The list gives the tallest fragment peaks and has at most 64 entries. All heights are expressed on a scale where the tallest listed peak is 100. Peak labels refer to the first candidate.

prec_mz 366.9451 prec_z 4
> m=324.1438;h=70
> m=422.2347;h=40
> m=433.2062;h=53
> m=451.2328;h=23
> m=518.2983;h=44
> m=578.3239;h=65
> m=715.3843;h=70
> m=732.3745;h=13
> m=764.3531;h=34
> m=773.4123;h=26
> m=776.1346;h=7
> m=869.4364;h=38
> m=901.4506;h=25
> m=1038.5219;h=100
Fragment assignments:
* 422.2347 = y3
* 578.3239 = y5
* 715.3843 = y6
* 901.4506 = y7
* 451.2328 = y7^2+
* 1038.5219 = y8
* 732.3745 = b6-H2O
* 869.4364 = b7-H2O
* 324.1438 = HW internal
Rank 1: ELAIHWHGVFQK, probability 90%
Calculated monoisotopic mass: 1463.7674 Da; Precursor mass error: -11.0 ppm; Matched intensity: 73%; Bonds covered: 5 of 11; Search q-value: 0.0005; Protein: Laccase BP76 (A0A0S3AND7); Protein positions: 134-145; Cleavage: one end was not made by the enzyme

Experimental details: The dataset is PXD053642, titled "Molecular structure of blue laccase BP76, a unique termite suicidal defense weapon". The analysed material came from Neocapritermes taracua. The sample: material: purified blue laccase BP76 protein; extract: LysC and trypsin digest. Digestion of the proteins employed trypsin. Instrument for these spectra: timsTOF SCP.